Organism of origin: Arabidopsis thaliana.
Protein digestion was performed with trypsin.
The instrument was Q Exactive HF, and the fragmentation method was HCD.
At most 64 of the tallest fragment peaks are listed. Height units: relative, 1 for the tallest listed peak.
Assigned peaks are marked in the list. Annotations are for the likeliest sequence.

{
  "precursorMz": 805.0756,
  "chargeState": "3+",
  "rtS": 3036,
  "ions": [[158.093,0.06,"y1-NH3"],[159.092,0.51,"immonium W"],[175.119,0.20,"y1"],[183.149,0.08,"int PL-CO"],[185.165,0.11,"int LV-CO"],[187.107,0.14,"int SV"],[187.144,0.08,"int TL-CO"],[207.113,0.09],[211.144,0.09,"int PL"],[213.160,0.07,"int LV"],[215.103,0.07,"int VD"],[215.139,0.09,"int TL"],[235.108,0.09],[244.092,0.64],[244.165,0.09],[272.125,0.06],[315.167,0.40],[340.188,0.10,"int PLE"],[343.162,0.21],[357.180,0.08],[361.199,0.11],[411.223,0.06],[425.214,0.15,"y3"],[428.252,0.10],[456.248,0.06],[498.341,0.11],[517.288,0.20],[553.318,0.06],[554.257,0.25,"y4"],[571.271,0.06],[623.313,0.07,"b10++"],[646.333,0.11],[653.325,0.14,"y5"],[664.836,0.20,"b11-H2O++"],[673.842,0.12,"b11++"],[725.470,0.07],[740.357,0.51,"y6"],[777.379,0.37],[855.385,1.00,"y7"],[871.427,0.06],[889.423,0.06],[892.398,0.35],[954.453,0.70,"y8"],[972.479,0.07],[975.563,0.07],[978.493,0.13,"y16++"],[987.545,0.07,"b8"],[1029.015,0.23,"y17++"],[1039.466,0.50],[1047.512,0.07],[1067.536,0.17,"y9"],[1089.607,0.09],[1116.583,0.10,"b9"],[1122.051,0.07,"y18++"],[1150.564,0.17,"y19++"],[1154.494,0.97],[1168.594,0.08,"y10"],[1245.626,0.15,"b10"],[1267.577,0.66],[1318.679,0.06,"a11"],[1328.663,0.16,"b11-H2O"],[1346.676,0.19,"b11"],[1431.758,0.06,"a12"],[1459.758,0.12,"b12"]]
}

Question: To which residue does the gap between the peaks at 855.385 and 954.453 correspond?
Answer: The peaks are 99.068 apart, matching valine (V) with residue mass 99.068.

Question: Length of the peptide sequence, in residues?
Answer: 20 amino acid residues.

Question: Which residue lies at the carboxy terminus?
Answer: Arginine, symbol R.

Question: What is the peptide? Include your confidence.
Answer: LGWTYRPLEETLVDSVESYR [99%]
Further peaks fit a co-eluting peptide: AGDVLDFDMEGVWR [z=2] - 244.092 (b3), 343.162 (b4), 361.199 (y2), 456.248 (b5), 517.288 (y4), 571.271 (b6), 646.333 (y5), 892.398 (y7), 1039.466 (y8), 1154.494 (y9), 1267.577 (y10)